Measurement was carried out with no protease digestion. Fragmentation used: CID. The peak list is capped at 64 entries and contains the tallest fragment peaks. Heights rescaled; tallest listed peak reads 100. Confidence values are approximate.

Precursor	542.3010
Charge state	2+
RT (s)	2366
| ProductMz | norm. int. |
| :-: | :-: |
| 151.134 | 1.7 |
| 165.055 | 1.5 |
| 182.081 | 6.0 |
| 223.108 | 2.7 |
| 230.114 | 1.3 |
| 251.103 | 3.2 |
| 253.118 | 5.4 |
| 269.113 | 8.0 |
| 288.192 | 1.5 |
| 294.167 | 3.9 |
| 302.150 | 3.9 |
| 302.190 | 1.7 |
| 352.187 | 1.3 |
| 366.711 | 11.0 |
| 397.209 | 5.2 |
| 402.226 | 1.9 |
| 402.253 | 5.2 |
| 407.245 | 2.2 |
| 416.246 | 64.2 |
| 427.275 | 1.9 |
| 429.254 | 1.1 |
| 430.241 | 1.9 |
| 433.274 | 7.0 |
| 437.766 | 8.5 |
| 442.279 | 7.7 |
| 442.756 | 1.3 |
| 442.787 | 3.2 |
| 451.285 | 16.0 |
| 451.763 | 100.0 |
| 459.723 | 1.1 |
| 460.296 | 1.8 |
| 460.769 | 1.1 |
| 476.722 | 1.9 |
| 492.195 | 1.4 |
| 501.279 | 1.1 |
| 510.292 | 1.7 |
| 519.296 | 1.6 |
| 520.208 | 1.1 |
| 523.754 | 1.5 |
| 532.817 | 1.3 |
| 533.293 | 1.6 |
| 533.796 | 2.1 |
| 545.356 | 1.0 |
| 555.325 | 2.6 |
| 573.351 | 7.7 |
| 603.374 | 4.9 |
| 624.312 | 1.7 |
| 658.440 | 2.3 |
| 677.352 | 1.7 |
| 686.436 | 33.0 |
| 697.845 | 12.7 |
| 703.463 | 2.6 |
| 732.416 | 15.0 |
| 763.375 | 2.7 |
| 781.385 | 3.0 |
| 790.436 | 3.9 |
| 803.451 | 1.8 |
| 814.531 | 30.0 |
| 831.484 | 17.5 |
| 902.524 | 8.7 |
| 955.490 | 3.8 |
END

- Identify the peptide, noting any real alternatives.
  HRLPVEVAY (confidence 99%)

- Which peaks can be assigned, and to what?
  182.081 [y1] | 253.118 [y2] | 294.167 [b2] | 302.190 [b5²⁺] | 352.187 [y3] | 366.711 [b6²⁺] | 416.246 [b7²⁺] | 442.756 [b8-H2O²⁺] | 451.763 [b8²⁺] | 533.293 [prec-H2O²⁺] | 603.374 [b5] | 677.352 [y6] | 732.416 [b6] | 790.436 [y7] | 831.484 [b7] | 902.524 [b8]
Probable co-eluting peptide: GRVFIIKSY/2 at m/z 541.82, with 269.113 [y2] | 397.209 [y3] | 510.292 [y4] | 573.351 [b5] | 686.436 [b6] | 814.531 [b7]